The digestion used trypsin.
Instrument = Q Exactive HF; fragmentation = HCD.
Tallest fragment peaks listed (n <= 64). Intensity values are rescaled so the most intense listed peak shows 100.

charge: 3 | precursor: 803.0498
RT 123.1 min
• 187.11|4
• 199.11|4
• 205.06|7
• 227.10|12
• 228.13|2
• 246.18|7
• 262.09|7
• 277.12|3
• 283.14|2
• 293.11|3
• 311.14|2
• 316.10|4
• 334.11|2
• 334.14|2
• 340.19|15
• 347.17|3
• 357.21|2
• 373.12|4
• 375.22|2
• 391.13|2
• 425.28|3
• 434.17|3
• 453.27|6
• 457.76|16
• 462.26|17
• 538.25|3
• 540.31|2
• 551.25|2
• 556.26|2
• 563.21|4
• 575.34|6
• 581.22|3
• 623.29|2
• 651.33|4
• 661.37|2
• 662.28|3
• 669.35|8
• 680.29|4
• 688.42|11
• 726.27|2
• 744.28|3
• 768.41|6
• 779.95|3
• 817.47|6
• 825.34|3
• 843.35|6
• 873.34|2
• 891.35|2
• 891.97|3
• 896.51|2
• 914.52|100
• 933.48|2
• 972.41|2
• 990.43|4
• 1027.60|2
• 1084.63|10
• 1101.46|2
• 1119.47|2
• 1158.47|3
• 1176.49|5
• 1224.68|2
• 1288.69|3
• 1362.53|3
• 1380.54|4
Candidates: no reliable match
Neutral mass: 2406.128 Da